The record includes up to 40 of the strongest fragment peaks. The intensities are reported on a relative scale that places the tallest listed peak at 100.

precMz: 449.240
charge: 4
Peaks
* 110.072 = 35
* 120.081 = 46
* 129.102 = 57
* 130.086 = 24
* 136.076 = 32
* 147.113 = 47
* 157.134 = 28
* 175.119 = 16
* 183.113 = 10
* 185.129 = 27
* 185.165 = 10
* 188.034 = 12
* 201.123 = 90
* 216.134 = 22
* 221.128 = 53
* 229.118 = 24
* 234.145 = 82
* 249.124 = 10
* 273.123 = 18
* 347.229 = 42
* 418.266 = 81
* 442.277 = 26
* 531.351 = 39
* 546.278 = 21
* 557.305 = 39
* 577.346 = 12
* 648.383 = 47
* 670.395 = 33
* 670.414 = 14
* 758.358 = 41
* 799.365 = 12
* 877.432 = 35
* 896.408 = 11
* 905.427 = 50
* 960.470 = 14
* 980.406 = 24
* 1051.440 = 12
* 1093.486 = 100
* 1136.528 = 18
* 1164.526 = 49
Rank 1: ISAHHPDFMGAVIALSK (99%)
Mods: none
Formula: C81H128N22O22S
Calculated mass: 1792.9294 Da
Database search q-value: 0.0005
Measured neutral mass: 1792.931 Da
Fragment assignments: 110.072 immonium H; 120.081 immonium F; 129.102 y1-H2O; 130.086 y1-NH3; 147.113 y1; 157.134 internal IA-CO; 183.113 b2-H2O; 185.129 internal IA; 201.123 b2; 216.134 y2-H2O; 234.145 y2; 347.229 y3; 418.266 y4; 531.351 y5; 546.278 b5; 758.358 b7; 877.432 a8; 905.427 b8; 1093.486 b10; 1136.528 a11; 1164.526 b11

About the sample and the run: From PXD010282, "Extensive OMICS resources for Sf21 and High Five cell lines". Species in the dataset: Spodoptera frugiperda and Trichoplusia ni. Recorded for this sample: strain: Sf21; material: cells; extract: tryptic peptides, high pH reversed-phase prefractionated; method: MaxQuant Andromeda peak list, HCD FTMS. enzyme=trypsin. The software merged each recognised isotope cluster into one peak at charge 1.